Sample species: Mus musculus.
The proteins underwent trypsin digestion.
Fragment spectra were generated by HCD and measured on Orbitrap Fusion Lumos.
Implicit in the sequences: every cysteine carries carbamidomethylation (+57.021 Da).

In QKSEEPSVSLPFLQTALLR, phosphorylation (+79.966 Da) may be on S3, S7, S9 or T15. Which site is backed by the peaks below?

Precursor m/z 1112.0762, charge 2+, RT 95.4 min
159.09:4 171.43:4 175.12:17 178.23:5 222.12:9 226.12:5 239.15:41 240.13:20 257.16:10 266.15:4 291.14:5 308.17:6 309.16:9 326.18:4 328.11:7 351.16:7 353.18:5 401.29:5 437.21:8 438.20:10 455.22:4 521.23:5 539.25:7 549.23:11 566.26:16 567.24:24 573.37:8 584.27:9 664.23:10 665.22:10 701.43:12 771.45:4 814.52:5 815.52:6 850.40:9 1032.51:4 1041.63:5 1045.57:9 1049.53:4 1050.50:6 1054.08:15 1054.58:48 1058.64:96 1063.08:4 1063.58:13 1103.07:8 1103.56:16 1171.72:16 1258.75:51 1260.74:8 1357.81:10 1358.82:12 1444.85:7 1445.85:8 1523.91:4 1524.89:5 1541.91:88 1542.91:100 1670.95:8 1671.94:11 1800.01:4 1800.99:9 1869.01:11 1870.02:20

The ion evidence from y_13 at 1444.85, y_14 at 1541.91 and y_15 at 1670.95 matches a modified S3 and not a modification on S7. y_11 at 1258.75, y_12 at 1357.81 and y_14 at 1541.91 can be explained by S3 but not by S9. The evidence from y_9 at 1058.64, y_11 at 1258.75 and y_14 at 1541.91 fits S3 and not T15. The modification resides on S3; written in full, QKS(ph)EEPSVSLPFLQTALLR.

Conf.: near certain
Annotation: y_1 at 175.12, y_3 at 401.29, y_5 at 573.37, y_6 at 701.43, y_7 at 814.52, y_9 at 1058.64, y_10 at 1171.72, y_11 at 1258.75, y_12 at 1357.81, y_13 at 1444.85, y_14 at 1541.91, y_14++ at 771.45, y_15 at 1670.95, y_16 at 1800.01, b_2 at 257.16, y_14-H2O at 1523.91, y_14-NH3 at 1524.89, y_17-H3PO4 at 1869.01, b_2-H2O at 239.15, b_2-NH3 at 240.13, b_3-H3PO4 at 326.18, b_4-H3PO4 at 455.22, b_5-H3PO4 at 584.27, b_5-H2O at 664.23, b_5-NH3 at 665.22, precursor-H3PO4++ at 1063.08, precursor-H2O++ at 1103.07, precursor-NH3++ at 1103.56, y_12 isotope at 1358.82, y_13 isotope at 1445.85, y_14 isotope at 1542.91, y_15 isotope at 1671.94, y_17-H3PO4 isotope at 1870.02